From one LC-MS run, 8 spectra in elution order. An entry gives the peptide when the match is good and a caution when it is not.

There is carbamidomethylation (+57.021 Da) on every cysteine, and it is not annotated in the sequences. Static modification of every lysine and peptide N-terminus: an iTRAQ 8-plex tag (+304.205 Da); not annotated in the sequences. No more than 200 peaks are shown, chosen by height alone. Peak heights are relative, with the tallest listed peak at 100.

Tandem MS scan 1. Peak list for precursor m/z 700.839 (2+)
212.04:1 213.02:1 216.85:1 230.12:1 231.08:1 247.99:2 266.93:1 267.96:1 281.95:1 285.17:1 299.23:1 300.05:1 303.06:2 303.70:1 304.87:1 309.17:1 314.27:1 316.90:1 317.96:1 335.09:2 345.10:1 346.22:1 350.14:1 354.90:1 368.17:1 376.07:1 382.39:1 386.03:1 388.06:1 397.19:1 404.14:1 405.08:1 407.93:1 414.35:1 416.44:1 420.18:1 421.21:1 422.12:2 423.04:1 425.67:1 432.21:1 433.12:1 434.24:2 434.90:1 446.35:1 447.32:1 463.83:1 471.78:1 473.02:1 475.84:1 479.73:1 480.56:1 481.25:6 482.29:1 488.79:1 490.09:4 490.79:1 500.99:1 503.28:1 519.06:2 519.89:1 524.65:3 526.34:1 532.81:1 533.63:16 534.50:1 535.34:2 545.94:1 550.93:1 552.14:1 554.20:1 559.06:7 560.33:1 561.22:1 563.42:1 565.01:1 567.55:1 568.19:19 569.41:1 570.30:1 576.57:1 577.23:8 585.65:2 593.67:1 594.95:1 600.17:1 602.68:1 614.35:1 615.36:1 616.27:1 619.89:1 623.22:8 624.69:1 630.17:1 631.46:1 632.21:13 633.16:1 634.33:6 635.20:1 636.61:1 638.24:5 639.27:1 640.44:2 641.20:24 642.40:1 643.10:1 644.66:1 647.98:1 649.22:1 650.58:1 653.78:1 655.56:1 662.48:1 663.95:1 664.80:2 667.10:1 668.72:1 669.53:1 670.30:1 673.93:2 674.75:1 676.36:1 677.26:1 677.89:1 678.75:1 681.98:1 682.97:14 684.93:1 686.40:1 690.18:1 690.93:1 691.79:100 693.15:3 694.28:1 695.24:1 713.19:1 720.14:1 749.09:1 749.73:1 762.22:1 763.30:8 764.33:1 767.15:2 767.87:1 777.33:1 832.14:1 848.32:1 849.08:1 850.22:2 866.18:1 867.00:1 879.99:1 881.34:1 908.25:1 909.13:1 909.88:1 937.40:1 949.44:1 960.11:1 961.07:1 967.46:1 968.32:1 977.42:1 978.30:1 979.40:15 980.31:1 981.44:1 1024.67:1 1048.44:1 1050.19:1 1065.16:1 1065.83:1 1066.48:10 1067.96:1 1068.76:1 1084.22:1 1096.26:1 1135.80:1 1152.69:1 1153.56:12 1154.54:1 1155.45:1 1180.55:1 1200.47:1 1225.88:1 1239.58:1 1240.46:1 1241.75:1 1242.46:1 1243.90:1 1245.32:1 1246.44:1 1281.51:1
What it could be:
* ETVESESSQT (0.99)
Chemical formula: C49[13C]7H93N14[15N]O26
Calculated monoisotopic mass: 1399.6621 Da
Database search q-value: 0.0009
Measured neutral mass: 1399.663 Da
Order not fixed by the main ion series: E1-V3, S5-E6, Q9-T10
Marked peaks: 247.99 y2 | 335.09 y3 | 422.12 y4 | 638.24 y6 | 634.33 b3 | 763.30 b4 | 979.40 b6 | 1066.48 b7 | 1153.56 b8 | 691.79 parent-H2O²⁺ | 423.04 y4 M+1 | 635.20 b3 M+1 | 639.27 y6 M+1 | 764.33 b4 M+1 | 980.31 b6 M+1 | 1154.54 b8 M+1

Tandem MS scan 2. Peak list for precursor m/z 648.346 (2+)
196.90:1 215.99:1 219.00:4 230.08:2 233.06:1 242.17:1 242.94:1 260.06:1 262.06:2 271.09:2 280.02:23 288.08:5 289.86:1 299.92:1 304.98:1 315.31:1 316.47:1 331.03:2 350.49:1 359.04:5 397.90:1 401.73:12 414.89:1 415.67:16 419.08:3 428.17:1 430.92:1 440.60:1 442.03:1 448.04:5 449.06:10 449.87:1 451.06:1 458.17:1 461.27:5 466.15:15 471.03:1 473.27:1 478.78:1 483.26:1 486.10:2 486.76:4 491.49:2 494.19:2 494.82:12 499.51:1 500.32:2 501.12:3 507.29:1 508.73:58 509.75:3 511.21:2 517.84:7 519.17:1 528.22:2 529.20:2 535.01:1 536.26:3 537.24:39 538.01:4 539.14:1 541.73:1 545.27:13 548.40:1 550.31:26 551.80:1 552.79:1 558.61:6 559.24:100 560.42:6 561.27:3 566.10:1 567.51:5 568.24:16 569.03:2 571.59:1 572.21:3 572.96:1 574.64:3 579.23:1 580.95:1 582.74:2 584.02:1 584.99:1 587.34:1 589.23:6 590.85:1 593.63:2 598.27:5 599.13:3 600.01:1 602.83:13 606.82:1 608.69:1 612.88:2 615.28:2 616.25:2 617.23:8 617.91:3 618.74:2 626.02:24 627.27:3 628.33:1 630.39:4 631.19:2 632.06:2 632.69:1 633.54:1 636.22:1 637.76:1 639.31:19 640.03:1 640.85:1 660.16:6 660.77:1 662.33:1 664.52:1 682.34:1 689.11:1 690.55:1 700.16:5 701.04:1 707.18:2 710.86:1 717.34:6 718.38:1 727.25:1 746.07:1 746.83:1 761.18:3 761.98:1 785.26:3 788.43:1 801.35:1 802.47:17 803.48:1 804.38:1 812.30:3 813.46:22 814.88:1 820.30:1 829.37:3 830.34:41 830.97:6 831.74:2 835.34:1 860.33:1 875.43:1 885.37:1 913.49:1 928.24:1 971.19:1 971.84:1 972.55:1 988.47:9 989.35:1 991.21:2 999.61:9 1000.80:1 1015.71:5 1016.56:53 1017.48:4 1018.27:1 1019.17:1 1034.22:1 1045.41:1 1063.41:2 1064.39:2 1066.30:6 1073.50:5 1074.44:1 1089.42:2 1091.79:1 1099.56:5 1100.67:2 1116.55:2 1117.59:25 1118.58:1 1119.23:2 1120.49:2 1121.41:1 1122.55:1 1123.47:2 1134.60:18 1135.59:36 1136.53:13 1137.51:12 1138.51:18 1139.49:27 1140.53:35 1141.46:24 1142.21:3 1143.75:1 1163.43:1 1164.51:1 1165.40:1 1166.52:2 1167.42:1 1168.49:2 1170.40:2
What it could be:
* RGAAGIWTC (0.99)
Chemical formula: C49[13C]7H90N17[15N]O15S
Calculated monoisotopic mass: 1294.6759 Da
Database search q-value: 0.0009
Measured neutral mass: 1294.677 Da
Order not fixed by the main ion series: G2-A3, A4-G5
Marked peaks: 280.02 y2 | 466.15 y3 | 707.18 y6 | 461.27 b1 | 589.23 b3 | 717.34 b5 | 830.34 b6 | 415.67 b6²⁺ | 1016.56 b7 | 508.73 b7²⁺ | 1117.59 b8 | 559.24 b8²⁺ | 262.06 y2-H2O | 449.06 y3-NH3 | 500.32 b2-H2O | 572.21 b3-NH3 | 813.46 b6-NH3 | 999.61 b7-NH3 | 1099.56 b8-H2O | 802.47 a6 | 639.31 parent-H2O²⁺ | 449.87 y3-NH3 M+1 | 718.38 b5 M+1 | 1000.80 b7-NH3 M+1 | 1017.48 b7 M+1 | 1118.58 b8 M+1

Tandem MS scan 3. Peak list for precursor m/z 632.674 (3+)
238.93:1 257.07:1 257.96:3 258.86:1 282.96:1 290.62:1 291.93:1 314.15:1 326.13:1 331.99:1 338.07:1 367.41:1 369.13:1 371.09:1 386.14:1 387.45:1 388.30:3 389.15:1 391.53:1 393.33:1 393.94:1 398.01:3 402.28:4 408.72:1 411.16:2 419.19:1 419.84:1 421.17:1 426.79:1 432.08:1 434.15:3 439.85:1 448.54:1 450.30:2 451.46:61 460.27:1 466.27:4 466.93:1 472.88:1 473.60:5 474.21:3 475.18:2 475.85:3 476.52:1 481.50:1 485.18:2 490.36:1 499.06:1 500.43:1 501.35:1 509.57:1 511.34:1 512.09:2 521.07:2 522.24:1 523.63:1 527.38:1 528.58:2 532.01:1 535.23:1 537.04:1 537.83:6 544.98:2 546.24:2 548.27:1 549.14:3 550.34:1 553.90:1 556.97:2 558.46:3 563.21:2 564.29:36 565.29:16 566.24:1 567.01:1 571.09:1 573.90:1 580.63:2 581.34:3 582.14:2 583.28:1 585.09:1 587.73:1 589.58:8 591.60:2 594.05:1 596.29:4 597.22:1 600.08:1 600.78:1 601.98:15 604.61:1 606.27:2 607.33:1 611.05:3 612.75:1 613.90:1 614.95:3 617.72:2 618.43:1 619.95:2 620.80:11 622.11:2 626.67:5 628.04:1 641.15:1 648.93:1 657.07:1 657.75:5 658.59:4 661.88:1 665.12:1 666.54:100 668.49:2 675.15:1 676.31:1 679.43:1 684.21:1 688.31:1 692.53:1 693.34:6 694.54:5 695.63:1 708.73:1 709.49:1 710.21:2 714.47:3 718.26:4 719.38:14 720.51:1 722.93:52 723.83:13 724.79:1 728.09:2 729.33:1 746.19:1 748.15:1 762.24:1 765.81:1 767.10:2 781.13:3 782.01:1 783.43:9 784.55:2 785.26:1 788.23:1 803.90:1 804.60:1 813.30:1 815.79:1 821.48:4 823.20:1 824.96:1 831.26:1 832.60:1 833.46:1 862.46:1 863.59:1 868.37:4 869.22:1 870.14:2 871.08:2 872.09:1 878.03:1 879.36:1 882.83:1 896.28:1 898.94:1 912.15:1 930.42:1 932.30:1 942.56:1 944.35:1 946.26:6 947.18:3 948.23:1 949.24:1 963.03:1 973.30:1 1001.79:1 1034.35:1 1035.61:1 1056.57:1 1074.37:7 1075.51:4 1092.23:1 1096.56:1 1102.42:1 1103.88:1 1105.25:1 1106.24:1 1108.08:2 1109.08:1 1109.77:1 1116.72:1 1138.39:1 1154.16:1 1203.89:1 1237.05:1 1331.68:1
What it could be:
* EEGYYQQELK as its M+1 isotope (0.99)
Chemical formula: C71[13C]14H131N19[15N]2O27
Calculated monoisotopic mass: 1893.9934 Da
Measured neutral mass: 1895.000 Da (M+1 peak)
Order not fixed by the main ion series: E2-Y4
Marked peaks: 451.46 y1 | 564.29 y2 | 693.34 y3 | 821.48 y4 | 411.16 y4²⁺ | 434.15 b1 | 783.43 b4 | 946.26 b5 | 1074.37 b6 | 537.83 b6²⁺ | 601.98 b7²⁺ | 666.54 b8²⁺ | 722.93 b9²⁺ | 565.29 y2 M+1 | 784.55 b4 M+1 | 947.18 b5 M+1 | 1075.51 b6 M+1

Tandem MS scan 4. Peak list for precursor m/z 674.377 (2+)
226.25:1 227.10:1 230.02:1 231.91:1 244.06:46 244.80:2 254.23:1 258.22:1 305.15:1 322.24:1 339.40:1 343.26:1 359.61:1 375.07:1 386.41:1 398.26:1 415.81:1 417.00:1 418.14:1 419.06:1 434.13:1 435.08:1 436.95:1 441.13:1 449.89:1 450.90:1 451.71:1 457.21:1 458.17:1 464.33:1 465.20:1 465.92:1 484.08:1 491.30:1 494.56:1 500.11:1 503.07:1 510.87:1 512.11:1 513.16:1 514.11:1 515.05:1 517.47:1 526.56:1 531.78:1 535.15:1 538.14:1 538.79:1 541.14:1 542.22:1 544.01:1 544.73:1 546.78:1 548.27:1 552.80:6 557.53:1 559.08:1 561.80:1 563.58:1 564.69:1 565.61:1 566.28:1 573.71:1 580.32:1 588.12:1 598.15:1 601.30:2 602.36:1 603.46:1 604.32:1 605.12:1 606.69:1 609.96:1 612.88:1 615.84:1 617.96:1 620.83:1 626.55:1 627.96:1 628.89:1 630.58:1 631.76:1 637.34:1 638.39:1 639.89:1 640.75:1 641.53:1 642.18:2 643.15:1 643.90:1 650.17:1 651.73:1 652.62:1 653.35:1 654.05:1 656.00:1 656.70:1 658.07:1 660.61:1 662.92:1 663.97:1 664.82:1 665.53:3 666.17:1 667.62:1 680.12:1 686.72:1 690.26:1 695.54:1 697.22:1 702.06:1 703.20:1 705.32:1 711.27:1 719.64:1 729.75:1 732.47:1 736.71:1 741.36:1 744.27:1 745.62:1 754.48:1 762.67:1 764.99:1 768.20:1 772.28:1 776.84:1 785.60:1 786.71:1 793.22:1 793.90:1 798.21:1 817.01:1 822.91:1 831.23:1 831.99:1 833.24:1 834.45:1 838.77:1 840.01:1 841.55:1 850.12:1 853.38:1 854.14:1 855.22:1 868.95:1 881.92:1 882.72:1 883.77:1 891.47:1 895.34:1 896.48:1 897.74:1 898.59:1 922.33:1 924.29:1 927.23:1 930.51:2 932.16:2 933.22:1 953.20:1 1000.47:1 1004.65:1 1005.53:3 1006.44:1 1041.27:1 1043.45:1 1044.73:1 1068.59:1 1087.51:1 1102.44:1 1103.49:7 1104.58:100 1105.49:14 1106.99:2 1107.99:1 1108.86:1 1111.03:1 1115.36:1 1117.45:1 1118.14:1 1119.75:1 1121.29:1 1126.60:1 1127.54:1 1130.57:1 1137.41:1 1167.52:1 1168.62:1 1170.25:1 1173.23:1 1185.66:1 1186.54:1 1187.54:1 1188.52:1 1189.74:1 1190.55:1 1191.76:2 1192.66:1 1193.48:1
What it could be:
* IVSTEGNVPQ (0.65)
Measured neutral mass: 1346.739 Da
Marked peaks: 244.06 y2 | 1005.53 b7 | 1104.58 b8 | 552.80 b8²⁺ | 665.53 parent-H2O²⁺ | 1006.44 b7 M+1 | 1105.49 b8 M+1

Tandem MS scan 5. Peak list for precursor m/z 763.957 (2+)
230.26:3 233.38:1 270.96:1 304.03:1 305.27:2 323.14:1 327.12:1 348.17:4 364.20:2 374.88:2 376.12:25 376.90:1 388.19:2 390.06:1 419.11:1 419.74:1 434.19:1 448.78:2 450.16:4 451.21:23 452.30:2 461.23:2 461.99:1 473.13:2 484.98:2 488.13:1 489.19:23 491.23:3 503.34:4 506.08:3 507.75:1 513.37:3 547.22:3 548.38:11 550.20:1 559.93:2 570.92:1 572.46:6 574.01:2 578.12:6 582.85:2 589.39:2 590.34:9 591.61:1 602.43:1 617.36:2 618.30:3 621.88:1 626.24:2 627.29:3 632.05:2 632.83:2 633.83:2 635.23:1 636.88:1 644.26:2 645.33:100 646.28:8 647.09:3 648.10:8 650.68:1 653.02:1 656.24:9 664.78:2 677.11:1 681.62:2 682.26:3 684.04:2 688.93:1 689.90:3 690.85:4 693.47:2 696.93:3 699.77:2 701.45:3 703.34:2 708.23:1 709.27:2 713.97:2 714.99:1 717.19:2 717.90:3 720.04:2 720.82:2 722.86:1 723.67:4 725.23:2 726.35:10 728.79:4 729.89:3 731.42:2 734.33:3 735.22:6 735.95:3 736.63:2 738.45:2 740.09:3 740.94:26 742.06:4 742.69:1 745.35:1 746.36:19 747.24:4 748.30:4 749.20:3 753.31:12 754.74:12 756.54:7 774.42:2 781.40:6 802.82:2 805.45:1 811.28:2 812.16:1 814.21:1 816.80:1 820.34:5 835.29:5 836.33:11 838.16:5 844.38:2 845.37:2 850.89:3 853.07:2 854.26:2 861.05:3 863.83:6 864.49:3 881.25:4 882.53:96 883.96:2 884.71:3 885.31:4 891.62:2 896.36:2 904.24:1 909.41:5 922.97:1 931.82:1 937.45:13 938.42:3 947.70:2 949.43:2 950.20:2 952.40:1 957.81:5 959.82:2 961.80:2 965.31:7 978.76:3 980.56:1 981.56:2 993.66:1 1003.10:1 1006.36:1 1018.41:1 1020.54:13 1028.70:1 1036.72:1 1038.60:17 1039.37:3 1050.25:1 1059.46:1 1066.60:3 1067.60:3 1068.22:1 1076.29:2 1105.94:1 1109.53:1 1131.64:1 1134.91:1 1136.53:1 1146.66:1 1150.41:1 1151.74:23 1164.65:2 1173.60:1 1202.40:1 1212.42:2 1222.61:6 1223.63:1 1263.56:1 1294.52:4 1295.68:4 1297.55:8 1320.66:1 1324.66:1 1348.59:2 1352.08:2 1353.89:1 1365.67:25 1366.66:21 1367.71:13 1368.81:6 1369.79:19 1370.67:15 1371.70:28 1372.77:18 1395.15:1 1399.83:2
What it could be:
* ALTYT[Formyl]PPK (0.65)
* ALT[Formyl]YTPPK (0.20)
The fragments leave the site open.
Measured neutral mass: 1525.899 Da
Marked peaks (first sequence): 451.21 y1 | 548.38 y2 | 645.33 y3 | 937.45 y5 | 1038.60 y6 | 1151.74 y7 | 376.12 b1 | 489.19 b2 | 590.34 b3 | 753.31 b4 | 882.53 b5 | 1020.54 y6-H2O | 864.49 b5-H2O | 348.17 a1 | 461.23 a2 | 754.74 parent-H2O²⁺ | 452.30 y1 M+1 | 646.28 y3 M+1 | 938.42 y5 M+1

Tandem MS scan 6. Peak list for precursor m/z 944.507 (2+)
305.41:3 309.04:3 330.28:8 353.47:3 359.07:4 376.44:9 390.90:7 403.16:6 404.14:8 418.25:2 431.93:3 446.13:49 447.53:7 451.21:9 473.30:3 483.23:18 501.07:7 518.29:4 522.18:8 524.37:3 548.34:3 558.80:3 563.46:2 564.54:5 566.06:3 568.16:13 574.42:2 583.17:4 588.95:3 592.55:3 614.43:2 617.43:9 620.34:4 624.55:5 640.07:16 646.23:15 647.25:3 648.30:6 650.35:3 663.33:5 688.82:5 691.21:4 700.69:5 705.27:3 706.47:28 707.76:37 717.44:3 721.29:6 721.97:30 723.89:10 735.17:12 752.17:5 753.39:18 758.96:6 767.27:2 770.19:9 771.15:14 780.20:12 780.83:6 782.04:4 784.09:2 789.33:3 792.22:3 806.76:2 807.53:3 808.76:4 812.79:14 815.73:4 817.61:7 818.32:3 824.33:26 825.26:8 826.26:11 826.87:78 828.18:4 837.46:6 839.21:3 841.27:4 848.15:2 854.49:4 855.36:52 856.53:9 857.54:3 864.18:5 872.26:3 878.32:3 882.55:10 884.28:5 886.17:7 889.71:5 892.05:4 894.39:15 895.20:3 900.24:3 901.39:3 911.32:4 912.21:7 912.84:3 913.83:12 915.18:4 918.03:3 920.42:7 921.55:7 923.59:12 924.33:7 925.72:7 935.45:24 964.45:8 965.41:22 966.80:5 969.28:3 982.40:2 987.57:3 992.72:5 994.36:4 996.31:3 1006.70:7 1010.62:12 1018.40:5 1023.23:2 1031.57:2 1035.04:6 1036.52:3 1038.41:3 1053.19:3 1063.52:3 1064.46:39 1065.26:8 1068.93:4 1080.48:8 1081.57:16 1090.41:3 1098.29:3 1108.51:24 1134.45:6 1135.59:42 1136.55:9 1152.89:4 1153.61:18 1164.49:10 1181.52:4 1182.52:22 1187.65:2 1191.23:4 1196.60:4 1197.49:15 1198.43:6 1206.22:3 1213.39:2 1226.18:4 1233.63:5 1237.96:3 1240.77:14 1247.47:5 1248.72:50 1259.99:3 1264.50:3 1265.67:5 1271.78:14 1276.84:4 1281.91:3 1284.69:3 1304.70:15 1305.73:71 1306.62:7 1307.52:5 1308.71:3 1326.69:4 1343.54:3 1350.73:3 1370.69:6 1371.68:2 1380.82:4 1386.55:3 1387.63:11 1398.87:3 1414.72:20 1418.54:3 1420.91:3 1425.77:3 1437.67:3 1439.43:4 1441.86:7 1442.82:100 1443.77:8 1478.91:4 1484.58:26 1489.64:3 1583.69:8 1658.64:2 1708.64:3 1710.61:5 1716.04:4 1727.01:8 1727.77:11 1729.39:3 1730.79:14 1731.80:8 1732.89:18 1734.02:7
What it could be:
* VNVYGGAVALGHPLGC (0.99)
Chemical formula: C77[13C]7H134N23[15N]O23S
Calculated monoisotopic mass: 1886.9980 Da
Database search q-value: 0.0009
Measured neutral mass: 1886.999 Da
Order not fixed by the main ion series: P13-L14
Marked peaks: 446.13 y4 | 583.17 y5 | 640.07 y6 | 753.39 y7 | 824.33 y8 | 923.59 y9 | 994.36 y10 | 1108.51 y12 | 1271.78 y13 | 1370.69 y14 | 1484.58 y15 | 404.14 b1 | 518.29 b2 | 617.43 b3 | 780.20 b4 | 837.46 b5 | 894.39 b6 | 965.41 b7 | 1064.46 b8 | 1135.59 b9 | 1248.72 b10 | 1305.73 b11 | 1442.82 b12 | 721.97 b12²⁺ | 826.87 b14²⁺ | 855.36 b15²⁺ | 735.17 y7-H2O | 1425.77 b12-NH3 | 1414.72 a12 | 935.45 parent-H2O²⁺ | 825.26 y8 M+1 | 895.20 b6 M+1 | 1065.26 b8 M+1 | 1136.55 b9 M+1 | 1306.62 b11 M+1 | 1371.68 y14 M+1 | 1443.77 b12 M+1

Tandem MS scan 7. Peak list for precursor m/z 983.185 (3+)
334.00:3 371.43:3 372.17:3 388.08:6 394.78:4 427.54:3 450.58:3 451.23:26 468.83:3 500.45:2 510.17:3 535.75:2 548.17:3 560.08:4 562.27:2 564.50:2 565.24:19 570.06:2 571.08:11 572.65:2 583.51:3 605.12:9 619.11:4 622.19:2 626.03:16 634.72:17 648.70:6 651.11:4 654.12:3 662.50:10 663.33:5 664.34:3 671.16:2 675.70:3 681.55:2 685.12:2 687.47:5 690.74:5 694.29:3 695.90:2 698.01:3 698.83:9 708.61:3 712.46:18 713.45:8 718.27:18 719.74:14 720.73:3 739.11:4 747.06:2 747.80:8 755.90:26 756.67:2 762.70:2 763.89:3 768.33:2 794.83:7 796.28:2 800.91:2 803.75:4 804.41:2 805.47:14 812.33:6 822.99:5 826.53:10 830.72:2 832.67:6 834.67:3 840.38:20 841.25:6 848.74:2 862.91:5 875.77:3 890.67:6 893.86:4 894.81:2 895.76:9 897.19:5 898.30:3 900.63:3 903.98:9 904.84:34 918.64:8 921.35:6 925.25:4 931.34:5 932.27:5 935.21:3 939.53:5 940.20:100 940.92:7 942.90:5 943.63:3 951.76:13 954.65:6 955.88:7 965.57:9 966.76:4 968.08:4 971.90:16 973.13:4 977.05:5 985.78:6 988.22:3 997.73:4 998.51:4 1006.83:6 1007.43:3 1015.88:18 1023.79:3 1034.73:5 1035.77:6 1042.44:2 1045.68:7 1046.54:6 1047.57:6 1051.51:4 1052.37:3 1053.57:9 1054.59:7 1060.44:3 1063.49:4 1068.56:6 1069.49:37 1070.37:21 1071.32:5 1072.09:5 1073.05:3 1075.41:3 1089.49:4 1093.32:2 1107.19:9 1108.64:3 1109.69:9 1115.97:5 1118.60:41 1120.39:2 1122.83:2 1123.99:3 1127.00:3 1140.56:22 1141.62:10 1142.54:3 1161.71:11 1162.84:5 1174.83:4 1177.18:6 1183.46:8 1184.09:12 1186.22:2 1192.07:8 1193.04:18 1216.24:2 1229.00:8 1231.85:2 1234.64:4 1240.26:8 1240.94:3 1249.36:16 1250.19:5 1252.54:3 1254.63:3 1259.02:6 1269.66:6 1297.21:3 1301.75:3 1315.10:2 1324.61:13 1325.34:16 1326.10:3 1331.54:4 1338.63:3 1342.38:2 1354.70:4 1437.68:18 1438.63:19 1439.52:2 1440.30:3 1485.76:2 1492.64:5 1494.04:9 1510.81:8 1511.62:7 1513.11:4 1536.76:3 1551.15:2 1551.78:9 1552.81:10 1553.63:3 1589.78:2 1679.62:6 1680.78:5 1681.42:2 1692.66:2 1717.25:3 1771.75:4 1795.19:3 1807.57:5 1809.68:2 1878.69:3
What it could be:
* TAQLSLQDYLNQQAN[Deamidated]NQFNK (0.70)
* TAQLSLQDYLNQQANN[Deamidated]QFNK (0.15)
* TAQLSLQDYLN[Deamidated]QQANNQFNK (0.05)
The fragments leave the site open.
Measured neutral mass: 2946.533 Da
Marked peaks (first sequence): 451.23 y1 | 565.24 y2 | 712.46 y3 | 840.38 y4 | 1069.49 y6 | 1140.56 y7 | 634.72 y8²⁺ | 698.83 y9²⁺ | 755.90 y10²⁺ | 951.76 y13²⁺ | 1015.88 y14²⁺ | 718.27 b4 | 805.47 b5 | 1324.61 b9 | 1437.68 b10 | 719.74 b10²⁺ | 1551.78 b11 | 904.84 b13²⁺ | 940.20 b14²⁺ | 1118.60 b17²⁺ | 1192.07 b18²⁺ | 1249.36 b19²⁺ | 1109.69 b17-H2O²⁺ | 1240.26 b19-H2O²⁺ | 713.45 y3 M+1 | 841.25 y4 M+1 | 1070.37 y6 M+1 | 1141.62 y7 M+1 | 1438.63 b10 M+1 | 1552.81 b11 M+1

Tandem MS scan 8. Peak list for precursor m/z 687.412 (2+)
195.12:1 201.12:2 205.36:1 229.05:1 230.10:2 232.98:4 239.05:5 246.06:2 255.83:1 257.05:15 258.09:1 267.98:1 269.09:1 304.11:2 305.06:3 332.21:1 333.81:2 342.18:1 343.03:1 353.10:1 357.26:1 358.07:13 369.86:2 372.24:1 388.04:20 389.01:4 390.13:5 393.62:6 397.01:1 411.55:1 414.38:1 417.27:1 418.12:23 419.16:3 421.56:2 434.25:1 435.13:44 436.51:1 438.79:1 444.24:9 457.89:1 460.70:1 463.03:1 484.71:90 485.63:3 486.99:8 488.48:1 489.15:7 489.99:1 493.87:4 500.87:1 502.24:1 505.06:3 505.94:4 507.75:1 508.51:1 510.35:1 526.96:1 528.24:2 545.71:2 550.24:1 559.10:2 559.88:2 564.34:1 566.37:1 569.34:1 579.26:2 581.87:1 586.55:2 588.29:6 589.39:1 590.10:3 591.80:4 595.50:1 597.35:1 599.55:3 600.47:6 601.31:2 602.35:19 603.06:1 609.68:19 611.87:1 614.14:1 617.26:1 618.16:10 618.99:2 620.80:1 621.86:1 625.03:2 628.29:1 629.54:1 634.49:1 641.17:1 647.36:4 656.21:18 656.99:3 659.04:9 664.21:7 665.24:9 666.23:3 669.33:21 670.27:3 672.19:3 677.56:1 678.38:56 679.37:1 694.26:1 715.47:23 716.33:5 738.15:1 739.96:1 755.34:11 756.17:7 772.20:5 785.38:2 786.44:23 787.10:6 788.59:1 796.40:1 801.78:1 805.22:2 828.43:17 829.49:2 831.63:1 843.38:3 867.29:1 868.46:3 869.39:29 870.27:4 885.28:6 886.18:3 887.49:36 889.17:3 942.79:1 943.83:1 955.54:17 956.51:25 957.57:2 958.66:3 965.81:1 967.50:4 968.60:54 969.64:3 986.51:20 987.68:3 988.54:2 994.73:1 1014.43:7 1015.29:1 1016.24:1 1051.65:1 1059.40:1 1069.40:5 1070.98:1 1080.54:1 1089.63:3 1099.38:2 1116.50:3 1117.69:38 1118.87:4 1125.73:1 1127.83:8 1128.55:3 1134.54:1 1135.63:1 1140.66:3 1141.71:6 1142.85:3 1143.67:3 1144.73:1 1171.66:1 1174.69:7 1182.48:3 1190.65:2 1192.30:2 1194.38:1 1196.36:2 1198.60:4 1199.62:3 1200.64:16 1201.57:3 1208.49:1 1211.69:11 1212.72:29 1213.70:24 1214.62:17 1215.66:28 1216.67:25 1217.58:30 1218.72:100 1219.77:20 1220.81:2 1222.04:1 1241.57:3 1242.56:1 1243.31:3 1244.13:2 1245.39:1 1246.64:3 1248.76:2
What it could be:
* LALLATVMTH (0.99)
Chemical formula: C55[13C]7H108N15[15N]O16S
Calculated monoisotopic mass: 1372.8055 Da
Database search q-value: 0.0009
Measured neutral mass: 1372.809 Da
Order not fixed by the main ion series: none
Marked peaks: 257.05 y2 | 388.04 y3 | 588.29 y5 | 659.04 y6 | 772.20 y7 | 885.28 y8 | 956.51 y9 | 418.12 b1 | 489.15 b2 | 602.35 b3 | 715.47 b4 | 786.44 b5 | 887.49 b6 | 986.51 b7 | 1117.69 b8 | 1218.72 b9 | 239.05 y2-H2O | 869.39 b6-H2O | 968.60 b7-H2O | 1200.64 b9-H2O | 390.13 a1 | 678.38 parent-H2O²⁺ | 389.01 y3 M+1 | 419.16 b1 M+1 | 489.99 b2 M+1 | 589.39 y5 M+1 | 716.33 b4 M+1 | 870.27 b6-H2O M+1 | 886.18 y8 M+1 | 957.57 y9 M+1 | 969.64 b7-H2O M+1 | 987.68 b7 M+1 | 1118.87 b8 M+1 | 1201.57 b9-H2O M+1 | 1219.77 b9 M+1

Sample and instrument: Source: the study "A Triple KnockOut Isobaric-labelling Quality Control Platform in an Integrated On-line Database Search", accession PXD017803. Sample source (organism): Saccharomyces cerevisiae. The study presents a quality control platform for isobaric-tag (TMTpro) quantification built on a Triple Knock-Out yeast digest standard, in which knockout channels reveal ratio compression from ion interference. Labelled standard digests are acquired with different acquisition methods to compare interference and instrument performance. Protein digestion was performed with trypsin. Fragmented by CID. Expect fragment mass errors of up to 0.5 m/z.